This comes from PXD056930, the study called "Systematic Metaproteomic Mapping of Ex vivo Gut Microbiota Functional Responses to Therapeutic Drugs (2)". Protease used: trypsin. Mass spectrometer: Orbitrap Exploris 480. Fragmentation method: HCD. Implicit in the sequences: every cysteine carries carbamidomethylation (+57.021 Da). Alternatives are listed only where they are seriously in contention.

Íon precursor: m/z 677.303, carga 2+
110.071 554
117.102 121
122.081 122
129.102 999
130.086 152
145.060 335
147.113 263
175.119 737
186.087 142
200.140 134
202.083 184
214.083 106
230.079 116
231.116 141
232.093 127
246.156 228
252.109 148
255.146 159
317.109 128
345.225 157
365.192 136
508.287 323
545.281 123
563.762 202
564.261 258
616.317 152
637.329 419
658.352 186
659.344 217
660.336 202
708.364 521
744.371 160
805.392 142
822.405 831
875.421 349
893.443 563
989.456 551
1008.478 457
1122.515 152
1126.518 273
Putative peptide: SGSNDANAEYVAR
Est. probability: 0.99
Explained intensity: 49%; Precursor neutral mass: 1352.591 Da; Order not fixed by the main ion series: S1-G2
Fragment ions: {"145.060": "b2", "175.119": "y1", "186.087": "int. AN", "202.083": "int. SN", "214.083": "b3-H2O", "230.079": "int. ND", "232.093": "b3", "246.156": "y2", "317.109": "int. SND", "345.225": "y3", "508.287": "y4", "637.329": "y5", "708.364": "y6", "822.405": "y7", "893.443": "y8", "1008.478": "y9", "1122.515": "y10"}